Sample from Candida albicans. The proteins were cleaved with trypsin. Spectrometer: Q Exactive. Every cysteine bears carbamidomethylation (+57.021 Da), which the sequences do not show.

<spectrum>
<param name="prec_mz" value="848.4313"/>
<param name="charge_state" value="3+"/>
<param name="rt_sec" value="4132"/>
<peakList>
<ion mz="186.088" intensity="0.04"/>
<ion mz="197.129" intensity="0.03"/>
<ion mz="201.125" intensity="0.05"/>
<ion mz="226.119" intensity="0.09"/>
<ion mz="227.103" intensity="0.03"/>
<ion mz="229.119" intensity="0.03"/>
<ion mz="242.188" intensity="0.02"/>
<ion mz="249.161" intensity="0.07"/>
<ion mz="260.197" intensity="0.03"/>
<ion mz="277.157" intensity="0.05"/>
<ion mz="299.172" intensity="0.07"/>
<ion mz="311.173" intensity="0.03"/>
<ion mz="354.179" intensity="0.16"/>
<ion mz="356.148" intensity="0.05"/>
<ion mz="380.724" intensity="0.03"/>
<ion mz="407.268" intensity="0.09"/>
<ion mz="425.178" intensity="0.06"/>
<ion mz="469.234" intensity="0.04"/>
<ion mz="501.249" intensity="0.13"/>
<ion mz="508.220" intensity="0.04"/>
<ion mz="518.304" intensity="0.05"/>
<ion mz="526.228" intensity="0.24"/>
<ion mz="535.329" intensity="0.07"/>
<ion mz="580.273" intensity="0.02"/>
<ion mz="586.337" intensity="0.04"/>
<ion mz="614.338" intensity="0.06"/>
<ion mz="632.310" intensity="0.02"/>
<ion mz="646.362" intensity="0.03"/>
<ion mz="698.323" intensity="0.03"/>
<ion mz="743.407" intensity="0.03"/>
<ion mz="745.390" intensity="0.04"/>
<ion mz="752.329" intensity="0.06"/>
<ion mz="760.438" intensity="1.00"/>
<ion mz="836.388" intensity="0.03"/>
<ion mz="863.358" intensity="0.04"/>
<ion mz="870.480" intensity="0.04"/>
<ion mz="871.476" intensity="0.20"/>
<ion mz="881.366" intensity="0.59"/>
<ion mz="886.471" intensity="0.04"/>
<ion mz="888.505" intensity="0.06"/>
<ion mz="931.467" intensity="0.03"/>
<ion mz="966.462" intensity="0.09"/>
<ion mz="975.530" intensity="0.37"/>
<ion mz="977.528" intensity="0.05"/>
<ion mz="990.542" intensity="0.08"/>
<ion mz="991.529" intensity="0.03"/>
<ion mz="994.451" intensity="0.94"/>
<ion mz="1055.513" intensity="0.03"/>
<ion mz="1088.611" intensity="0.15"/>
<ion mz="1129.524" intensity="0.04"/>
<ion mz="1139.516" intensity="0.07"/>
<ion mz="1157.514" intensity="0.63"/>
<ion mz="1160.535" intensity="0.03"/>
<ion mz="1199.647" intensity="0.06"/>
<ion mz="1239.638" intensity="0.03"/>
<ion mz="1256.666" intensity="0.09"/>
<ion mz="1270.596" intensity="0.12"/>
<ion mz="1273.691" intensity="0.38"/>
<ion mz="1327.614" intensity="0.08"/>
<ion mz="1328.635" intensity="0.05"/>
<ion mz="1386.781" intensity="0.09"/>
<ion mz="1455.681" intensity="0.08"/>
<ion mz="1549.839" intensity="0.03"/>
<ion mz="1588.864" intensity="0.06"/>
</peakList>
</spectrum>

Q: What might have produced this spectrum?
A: ASHETPEEIYLGQLSQPQQFLK (confident, 99%)

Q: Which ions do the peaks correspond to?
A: 186.09 [internal-GQ] | 201.13 [internal-LS] | 226.12 [internal-QP] | 227.10 [internal-PE] | 242.19 [y2-H2O] | 249.16 [internal-IY-CO] | 260.20 [y2] | 277.16 [internal-IY] | 299.17 [internal-LGQ] | 354.18 [internal-QPQ] | 356.15 [internal-PEE] | 380.72 [y6^2] | 407.27 [y3] | 425.18 [b4] | 469.23 [internal-PEEI] | 501.25 [internal-PQQF] | 508.22 [b5-H2O] | 518.30 [y4-NH3] | 526.23 [b5] | 535.33 [y4] | 646.36 [y5-NH3] | 743.41 [y6-NH3] | 752.33 [b7] | 760.44 [y6] | 863.36 [b8-H2O] | 871.48 [y7-NH3] | 881.37 [b8] | 888.51 [y7] | 966.46 [a9] | 975.53 [y8] | 994.45 [b9] | 1088.61 [y9] | 1129.52 [a10] | 1139.52 [b10-H2O] | 1157.51 [b10] | 1199.65 [y10-NH3] | 1256.67 [y11-NH3] | 1270.60 [b11] | 1273.69 [y11] | 1327.61 [b12] | 1386.78 [y12] | 1455.68 [b13] | 1549.84 [y13]